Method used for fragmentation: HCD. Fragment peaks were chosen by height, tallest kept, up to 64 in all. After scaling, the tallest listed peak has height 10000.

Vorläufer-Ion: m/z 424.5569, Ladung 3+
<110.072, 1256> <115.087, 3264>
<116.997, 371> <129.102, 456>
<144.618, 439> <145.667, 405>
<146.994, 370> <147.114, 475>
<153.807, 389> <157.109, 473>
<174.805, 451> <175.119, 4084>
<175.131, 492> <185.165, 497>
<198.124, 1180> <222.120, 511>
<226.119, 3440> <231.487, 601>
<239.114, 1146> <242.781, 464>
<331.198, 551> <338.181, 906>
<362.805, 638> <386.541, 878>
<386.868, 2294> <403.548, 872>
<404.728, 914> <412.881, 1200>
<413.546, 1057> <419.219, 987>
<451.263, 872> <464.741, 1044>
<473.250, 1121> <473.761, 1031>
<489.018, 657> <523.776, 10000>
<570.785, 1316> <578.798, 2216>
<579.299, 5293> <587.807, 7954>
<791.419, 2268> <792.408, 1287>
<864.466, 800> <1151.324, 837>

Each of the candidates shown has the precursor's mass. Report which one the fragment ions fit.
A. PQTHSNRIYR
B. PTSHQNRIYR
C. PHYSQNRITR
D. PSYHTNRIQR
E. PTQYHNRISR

A, sequence PQTHSNRIYR.

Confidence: very strong
What each peak is:
  110.072 H immonium
  157.109 y1-H2O+
  175.119 y1+
  198.124 a2+
  226.119 b2+
  239.114 int(TH)
  338.181 y2+
  404.728 y6++
  451.263 y3+
  464.741 y7-NH3++
  473.250 y7++
  523.776 y8++
  578.798 y9-H2O++
  579.299 y9-NH3++
  587.807 y9++
  791.419 y6-NH3+